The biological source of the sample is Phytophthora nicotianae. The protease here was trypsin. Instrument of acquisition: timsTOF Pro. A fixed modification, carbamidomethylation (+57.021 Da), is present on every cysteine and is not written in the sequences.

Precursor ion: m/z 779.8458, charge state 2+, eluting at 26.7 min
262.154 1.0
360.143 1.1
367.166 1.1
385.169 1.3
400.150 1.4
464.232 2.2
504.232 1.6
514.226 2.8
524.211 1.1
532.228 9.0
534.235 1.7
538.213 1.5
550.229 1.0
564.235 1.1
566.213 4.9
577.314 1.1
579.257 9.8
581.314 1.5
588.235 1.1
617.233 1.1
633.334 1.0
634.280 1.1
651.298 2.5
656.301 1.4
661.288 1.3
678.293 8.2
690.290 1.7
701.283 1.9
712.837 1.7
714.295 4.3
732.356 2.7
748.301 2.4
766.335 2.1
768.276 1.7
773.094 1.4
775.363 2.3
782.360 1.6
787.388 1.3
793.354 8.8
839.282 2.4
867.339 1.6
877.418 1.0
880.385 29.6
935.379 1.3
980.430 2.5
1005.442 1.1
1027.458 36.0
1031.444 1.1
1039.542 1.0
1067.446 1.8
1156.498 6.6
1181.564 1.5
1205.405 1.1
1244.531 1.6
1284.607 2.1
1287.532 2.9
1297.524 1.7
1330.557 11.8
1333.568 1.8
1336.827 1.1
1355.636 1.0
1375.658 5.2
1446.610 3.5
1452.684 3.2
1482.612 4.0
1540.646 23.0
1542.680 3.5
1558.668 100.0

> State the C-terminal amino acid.
That is arginine (R).

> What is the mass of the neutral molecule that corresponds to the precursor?
1557.677 Da, obtained as 2 × (m/z − 1.00728).

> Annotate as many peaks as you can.
y(2) 262.154
b(4)-H2O 385.169
y(4) 464.232
a(5) 504.232
y(9)++ 514.226
b(5) 532.228
y(5) 579.257
b(6)-H2O 661.288
y(13)-H2O++ 714.295
b(7)-H2O 748.301
b(7) 766.335
y(7) 793.354
y(8) 880.385
b(9) 980.430
y(9) 1027.458
y(10) 1156.498
b(12) 1297.524
y(12) 1330.557
parent 1558.668

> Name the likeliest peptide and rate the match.
1) IDSSEFSDVDAMSR, very high, 99%

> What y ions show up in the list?
y2, y4, y5, y7, y8, y9, y10 and y12.

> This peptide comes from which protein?
Cas12f1-like TNB domain-containing protein (AM587_10003925, A0A0W8DMT7), residues 340 to 353 (shared; other genes: 5).

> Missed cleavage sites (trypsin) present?
None were missed.